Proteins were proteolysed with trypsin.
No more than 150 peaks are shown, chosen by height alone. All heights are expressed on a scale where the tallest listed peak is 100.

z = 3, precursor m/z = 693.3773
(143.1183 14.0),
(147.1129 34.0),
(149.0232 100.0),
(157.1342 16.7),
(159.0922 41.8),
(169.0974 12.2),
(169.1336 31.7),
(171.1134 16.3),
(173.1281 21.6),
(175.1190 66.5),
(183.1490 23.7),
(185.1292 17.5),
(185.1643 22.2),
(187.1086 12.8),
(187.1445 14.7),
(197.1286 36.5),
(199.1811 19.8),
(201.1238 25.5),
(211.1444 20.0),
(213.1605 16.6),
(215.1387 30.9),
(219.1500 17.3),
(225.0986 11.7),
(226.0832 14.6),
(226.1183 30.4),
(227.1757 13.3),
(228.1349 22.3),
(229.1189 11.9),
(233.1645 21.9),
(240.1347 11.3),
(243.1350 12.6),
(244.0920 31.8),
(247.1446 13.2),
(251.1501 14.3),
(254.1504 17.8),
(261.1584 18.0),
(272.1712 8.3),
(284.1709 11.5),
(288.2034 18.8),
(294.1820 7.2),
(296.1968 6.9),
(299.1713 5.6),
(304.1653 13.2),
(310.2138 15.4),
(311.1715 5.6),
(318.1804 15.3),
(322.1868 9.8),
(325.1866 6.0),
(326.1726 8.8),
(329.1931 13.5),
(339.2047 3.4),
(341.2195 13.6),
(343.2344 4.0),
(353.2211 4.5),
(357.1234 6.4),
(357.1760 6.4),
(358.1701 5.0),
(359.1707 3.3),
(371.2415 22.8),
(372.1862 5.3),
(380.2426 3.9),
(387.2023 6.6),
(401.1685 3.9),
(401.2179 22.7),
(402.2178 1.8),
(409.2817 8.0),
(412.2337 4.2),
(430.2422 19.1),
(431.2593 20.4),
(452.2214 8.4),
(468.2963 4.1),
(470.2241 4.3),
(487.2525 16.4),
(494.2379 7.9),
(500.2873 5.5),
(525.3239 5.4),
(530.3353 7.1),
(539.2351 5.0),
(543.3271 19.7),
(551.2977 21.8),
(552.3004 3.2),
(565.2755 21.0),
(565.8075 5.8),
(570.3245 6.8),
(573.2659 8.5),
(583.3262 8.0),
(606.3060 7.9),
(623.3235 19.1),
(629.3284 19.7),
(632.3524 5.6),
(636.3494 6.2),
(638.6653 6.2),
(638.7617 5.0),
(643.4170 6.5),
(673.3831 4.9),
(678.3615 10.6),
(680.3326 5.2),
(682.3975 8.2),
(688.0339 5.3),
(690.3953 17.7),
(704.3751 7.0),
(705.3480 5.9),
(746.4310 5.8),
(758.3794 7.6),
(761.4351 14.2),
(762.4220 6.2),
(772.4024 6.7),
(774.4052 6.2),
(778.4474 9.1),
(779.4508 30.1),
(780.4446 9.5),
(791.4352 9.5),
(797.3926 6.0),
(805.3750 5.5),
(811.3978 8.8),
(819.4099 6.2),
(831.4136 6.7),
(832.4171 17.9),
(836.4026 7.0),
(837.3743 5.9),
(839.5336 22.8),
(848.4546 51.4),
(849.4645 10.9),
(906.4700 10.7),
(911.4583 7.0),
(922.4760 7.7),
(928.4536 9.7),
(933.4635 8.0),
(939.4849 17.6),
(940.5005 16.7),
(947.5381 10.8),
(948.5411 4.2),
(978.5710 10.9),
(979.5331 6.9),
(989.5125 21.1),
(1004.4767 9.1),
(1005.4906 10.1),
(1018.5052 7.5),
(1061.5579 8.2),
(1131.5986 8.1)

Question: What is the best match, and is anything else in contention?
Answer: VVDKFNEWLVSAFITPGR (99%)

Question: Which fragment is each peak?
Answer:
  175.1190 y1
  848.4546 y8
  159.0922 imm W
  543.3271 y5
  430.2422 y4
  832.4171 b7
  690.3953 y6
  940.5005 y16^2+
  761.4351 y7
  329.1931 y3
  849.4645 y8 iso1
  947.5381 y9
  272.1712 y5^2+
  1131.5986 b9
  1018.5052 b8
  525.3239 y5-H2O
  412.2337 y4-H2O
  948.5411 y9 iso1

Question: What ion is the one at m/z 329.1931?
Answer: Ion y3 is the peak at m/z 329.1931: the last 3 residues (PGR), charge 1+.

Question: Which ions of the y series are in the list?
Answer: y1, y3, y4, y5, y6, y7, y8, y9 and y16.

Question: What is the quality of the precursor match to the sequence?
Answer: The theoretical value, m/z 693.3738, yields a relative error of +5.0 ppm.

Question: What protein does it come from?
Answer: Putative mbp-1 interacting protein-2a (G4VES0), residues 65 to 82.